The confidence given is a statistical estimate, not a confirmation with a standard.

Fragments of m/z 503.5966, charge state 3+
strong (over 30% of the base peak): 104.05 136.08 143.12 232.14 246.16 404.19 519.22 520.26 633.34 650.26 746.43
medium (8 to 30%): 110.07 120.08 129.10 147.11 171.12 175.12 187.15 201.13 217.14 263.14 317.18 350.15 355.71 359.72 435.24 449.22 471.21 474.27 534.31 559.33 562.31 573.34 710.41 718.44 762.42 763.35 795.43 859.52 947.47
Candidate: IPDHVAIIMDGN[+0.9840]GR, 99%
Calculated mass: 1507.7453 Da | Intensity explained: 70% | Cleavages seen: 8 of 13 | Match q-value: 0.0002 | Order not shown by the fragments: I1-V5, G11-N12
Peaks accounted for:
| m/z | ion |
|---|---|
| 104.05 | imm(M) |
| 110.07 | imm(H) |
| 143.12 | VA-CO internal |
| 171.12 | VA internal |
| 175.12 | y1 |
| 232.14 | y2 |
| 317.18 | b6²⁺ |
| 350.15 | PDH internal |
| 404.19 | y4 |
| 449.22 | PDHV internal |
| 519.22 | y5 |
| 520.26 | PDHVA internal |
| 534.31 | a5 |
| 562.31 | b5 |
| 633.34 | b6 |
| 650.26 | y6 |
| 718.44 | a7 |
| 746.43 | b7 |
| 763.35 | y7 |
| 859.52 | b8 |
| 947.47 | y9 |

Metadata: The protease here was trypsin. Fragmentation: HCD; instrument: Q Exactive HF-X.